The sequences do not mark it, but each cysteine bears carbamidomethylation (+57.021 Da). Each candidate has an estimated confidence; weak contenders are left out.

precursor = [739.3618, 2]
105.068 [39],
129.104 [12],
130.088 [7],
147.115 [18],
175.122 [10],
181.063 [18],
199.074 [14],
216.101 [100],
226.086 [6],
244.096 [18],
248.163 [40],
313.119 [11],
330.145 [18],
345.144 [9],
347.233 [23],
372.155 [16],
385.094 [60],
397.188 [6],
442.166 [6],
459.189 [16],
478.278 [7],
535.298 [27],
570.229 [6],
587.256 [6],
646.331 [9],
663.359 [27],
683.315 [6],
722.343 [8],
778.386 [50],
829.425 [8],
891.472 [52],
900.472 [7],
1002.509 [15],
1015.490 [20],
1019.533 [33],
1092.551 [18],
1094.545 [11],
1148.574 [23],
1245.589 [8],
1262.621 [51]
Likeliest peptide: SQNEQLDQGMVTK - 99%
Molecular formula: C59H100N18O24S; Calculated mass: 1476.6879 Da; Share of listed intensity explained: 75%; From protein: Ethanolamine utilization protein (RAK27_04095, A0AAW9K317); Taxon: Carnobacterium maltaromaticum
Marked peaks:
129.104  y1-H2O
130.088  y1-NH3
147.115  y1
199.074  b2-NH3
216.101  b2
226.086  int. NE-H2O
244.096  int. NE
248.163  y2
313.119  b3-NH3
330.145  b3
347.233  y3
372.155  int. QNE
442.166  b4-NH3
459.189  b4
478.278  y4
535.298  y5
570.229  b5-NH3
587.256  b5
646.331  y6-NH3
663.359  y6
683.315  b6-NH3
778.386  y7
891.472  y8
1002.509  y9-NH3
1019.533  y9
1148.574  y10
1245.589  y11-NH3
1262.621  y11

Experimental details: Peptides were produced with trypsin as the protease. Spectra were acquired by HCD fragmentation; the instrument was Q Exactive HF-X.